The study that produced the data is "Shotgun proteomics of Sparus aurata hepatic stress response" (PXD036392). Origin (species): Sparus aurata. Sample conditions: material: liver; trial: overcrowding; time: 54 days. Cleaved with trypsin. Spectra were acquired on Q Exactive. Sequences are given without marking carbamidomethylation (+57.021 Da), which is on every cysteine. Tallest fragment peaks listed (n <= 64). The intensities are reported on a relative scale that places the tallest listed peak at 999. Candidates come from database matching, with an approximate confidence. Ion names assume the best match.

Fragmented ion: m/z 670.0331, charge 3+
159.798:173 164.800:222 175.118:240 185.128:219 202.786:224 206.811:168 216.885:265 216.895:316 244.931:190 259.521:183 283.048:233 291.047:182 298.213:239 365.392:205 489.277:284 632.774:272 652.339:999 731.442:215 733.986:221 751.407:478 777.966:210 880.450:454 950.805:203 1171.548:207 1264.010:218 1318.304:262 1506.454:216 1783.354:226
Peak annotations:
mz,ion
175.118,y1 +R
489.277,y4 +SNL
652.339,y5 +Y
751.407,y6 +V
880.450,y7 +E
185.128,b2 +LA
298.213,b3 +I
Top hit: LAIIGQSLFGQEVYSNLR [90%]
Mods: none
Molecular formula: C91H146N24O27
Calculated mass: 2007.0789 Da
Precursor error: -0.7 ppm
Order not fixed by the main ion series: L1-A2, I4-Q11, S15-L17